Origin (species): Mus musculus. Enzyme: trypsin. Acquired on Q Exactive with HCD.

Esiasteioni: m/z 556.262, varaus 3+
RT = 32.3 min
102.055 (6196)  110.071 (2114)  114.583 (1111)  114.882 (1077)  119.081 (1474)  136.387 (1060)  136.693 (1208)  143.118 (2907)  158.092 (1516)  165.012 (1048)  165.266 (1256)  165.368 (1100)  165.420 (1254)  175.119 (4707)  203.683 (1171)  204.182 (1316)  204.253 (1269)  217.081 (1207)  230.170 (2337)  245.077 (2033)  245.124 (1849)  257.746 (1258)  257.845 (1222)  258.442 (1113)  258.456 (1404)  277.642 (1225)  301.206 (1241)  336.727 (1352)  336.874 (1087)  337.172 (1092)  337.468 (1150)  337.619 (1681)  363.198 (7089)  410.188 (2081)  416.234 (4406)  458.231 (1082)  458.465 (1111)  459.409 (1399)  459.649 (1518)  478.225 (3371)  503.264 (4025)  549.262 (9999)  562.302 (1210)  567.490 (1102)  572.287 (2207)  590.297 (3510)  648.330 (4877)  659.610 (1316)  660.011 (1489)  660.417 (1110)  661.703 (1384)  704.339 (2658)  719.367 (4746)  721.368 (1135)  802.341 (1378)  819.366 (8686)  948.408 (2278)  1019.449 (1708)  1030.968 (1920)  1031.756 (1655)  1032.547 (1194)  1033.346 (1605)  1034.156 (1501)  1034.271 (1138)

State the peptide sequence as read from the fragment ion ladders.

The 3+ precursor ion, m/z 556.262, has neutral mass 1665.764 Da.

In the y series, reading runs from the C-terminus and begins at water plus a proton (19.018):
y1 175.119: +156.101 = R
y3 363.198: +188.079 = maybe G + M, or S + T; order not shown
y4 478.225: +115.027 = D
y5 549.262: +71.037 = A
y6 648.330: +99.068 = V
y7 719.367: +71.037 = A
Final y -> MH+: 947.40 = residues not identified by this step

Take a proton (1.007) as the start and read the b series from the N-terminus:
b1 301.206: +300.199 = A with the terminal +229.16
b2 416.234: +115.028 = D
b3 503.264: +87.030 = S
b4 590.297: +87.033 = S
b5 704.339: +114.042 = N
b6 819.366: +115.027 = D
b7 948.408: +129.042 = E
b8 1019.449: +71.041 = A

Together the steps give (tmt)-ADSSNDEAVAD{188.079}R, with each open stretch written as its mass.

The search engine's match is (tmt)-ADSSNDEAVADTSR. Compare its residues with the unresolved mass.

188.079 Da is TS, whose residues add up to 188.080.
Calculated mass 1665.764 Da; observed 1665.764 Da.

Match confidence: very strong, 99%
Fragment matches: 175.12: y1, 363.20: y3, 478.23: y4, 549.26: y5, 648.33: y6, 719.37: y7, 301.21: b1, 416.23: b2, 503.26: b3, 590.30: b4, 704.34: b5, 819.37: b6, 948.41: b7, 1019.45: b8, 158.09: y1-NH3, 245.12: y2-NH3, 572.29: b4-H2O, 802.34: b6-NH3, 562.30: a4, 217.08: internal DT, 245.08: internal DE, 102.06: E immonium, 230.17: tag ion